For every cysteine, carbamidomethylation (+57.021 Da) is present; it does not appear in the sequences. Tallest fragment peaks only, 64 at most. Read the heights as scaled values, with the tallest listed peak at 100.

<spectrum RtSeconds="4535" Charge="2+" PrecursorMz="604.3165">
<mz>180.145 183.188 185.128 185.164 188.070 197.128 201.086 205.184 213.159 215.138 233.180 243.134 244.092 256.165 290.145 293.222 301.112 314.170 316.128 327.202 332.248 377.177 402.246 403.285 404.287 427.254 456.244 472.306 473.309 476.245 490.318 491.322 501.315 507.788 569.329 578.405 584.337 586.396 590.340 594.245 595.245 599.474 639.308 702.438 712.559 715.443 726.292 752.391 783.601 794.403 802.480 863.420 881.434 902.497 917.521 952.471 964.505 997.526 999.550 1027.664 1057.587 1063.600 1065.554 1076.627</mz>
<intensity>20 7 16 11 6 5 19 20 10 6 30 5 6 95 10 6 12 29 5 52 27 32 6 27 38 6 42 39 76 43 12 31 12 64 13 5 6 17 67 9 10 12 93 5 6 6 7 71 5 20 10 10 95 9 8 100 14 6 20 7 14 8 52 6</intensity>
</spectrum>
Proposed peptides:
- [Carbamyl]-VLAELYVSDR | very strong
Formula: C53H86N14O18 | Monoisotopic mass: 1206.6245 Da | Precursor error: -5.0 ppm | Backbone bonds with an ion: 8 of 9 | Organism: Homo sapiens | Precursor neutral mass: 1206.618 Da | Order taken from the database: D9-R10
Explained peaks: 290.145 = y(2), 377.177 = y(3), 476.245 = y(4), 639.308 = y(5), 752.391 = y(6), 881.434 = y(7), 952.471 = y(8), 1065.554 = y(9), 256.165 = b(2), 327.202 = b(3), 456.244 = b(4), 569.329 = b(5), 863.420 = y(7)-H2O, 185.128 = internal-LA, 201.086 = internal-AE, 215.138 = internal-EL-CO, 243.134 = internal-EL, 314.170 = internal-LAE, 427.254 = internal-LAEL

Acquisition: The biological source of the sample is Homo sapiens. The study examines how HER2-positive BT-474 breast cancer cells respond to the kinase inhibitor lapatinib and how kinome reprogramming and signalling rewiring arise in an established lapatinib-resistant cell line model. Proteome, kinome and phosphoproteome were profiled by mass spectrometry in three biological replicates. BT-474 cell lysates digested; full proteome fractionated by hydrophilic strong anion exchange (24 fractions) and phosphopeptides enriched and fractionated (4 fractions); LC-MS/MS on a Q Exactive. Sample details: strain: BT-474; material: cultured breast cancer cells; extract: full proteome, hydrophilic strong anion exchange fractionation; fraction: 14. The protein sample was treated with trypsin for digestion. How were the ions fragmented? By HCD.